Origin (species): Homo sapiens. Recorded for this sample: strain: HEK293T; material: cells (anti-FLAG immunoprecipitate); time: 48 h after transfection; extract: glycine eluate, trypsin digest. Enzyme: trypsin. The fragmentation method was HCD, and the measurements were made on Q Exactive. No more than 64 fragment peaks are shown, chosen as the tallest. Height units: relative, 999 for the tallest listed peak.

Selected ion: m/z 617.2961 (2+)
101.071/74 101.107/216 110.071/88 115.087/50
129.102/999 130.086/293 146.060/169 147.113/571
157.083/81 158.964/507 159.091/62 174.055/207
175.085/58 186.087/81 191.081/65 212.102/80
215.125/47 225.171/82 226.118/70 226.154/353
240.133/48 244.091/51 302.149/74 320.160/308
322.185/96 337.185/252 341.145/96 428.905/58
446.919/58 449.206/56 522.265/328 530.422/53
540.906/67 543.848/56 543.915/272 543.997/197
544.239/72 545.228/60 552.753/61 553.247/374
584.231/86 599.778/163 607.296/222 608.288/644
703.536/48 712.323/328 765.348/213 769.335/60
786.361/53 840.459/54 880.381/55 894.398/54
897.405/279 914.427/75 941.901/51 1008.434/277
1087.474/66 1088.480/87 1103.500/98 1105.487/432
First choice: KPNEGADGQW(+3.99)K
Match confidence: 0.90
Elemental formula: C52H80N16O19
Calculated mass: 1232.5786 Da
Mass error: -0.7 ppm
Intensity explained: 69%
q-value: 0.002
Source protein: SERPINE1 mRNA-binding protein 1 (SERBP1, Q8NC51)
Residues: 310-320
Peak labels:
  101.07 immonium Q
  101.11 a1
  129.10 y1-H2O
  130.09 y1-NH3
  147.11 y1
  159.09 immonium W
  186.09 int(GQ)
  212.10 int(PN)
  226.15 b2
  244.09 int(NE)
  320.16 y2-NH3
  322.19 b3-H2O
  337.19 y2
  341.15 int(PNE)
  449.21 b9²⁺
  522.27 y4
  544.24 b10²⁺
  553.25 y10²⁺
  584.23 int(PNEGAD)
  608.29 p-H2O²⁺
  712.32 b7
  765.35 y7
  769.34 b8
  880.38 b9-NH3
  894.40 y8
  897.41 b9
  1008.43 y9
  1087.47 b10
  1088.48 b10+i
  1105.49 y10